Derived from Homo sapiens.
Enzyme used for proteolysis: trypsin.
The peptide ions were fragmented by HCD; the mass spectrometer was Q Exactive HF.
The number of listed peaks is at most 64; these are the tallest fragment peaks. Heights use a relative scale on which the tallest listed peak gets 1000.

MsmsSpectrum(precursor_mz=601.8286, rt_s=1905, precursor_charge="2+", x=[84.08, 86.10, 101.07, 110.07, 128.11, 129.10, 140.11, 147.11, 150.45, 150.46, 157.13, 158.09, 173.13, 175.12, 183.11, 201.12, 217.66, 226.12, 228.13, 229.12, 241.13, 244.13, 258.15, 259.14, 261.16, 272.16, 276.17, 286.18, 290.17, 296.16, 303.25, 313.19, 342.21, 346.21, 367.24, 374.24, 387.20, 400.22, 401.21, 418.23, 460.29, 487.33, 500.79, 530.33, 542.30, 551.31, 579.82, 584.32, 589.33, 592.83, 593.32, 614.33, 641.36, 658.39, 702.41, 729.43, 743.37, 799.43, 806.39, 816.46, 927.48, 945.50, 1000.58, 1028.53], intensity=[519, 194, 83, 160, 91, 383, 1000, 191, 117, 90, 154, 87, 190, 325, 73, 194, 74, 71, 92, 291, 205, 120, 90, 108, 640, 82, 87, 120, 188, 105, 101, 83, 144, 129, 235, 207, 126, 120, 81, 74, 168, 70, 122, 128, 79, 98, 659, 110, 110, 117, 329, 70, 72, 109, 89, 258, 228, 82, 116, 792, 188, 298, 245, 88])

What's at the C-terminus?
Arginine, written R.

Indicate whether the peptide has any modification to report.
Yes, as follows: propionylation on K7.

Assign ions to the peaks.
816.46 y6 | 593.32 precursor-NH3++ | 175.12 y1 | 945.50 y7 | 743.37 b6 | 241.13 b2-NH3 | 86.10 imm. L/I | 927.48 b7 | 460.29 y3 | 387.20 b3 | 400.22 y6-NH3++ | 592.83 precursor-H2O++ | 589.33 y4 | 259.14 y2-NH3 | 551.31 y8++ | 702.41 y5 | 1028.53 b8 | 276.17 y2 | 158.09 y1-NH3 | 799.43 y6-NH3 | 542.30 y8-H2O++ | 614.33 b5

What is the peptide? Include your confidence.
TRENLEK[Propionyl]TR
Posterior probability: 90%

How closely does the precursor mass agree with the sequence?
With a calculated m/z of 601.8280, the error comes to +1.0 ppm.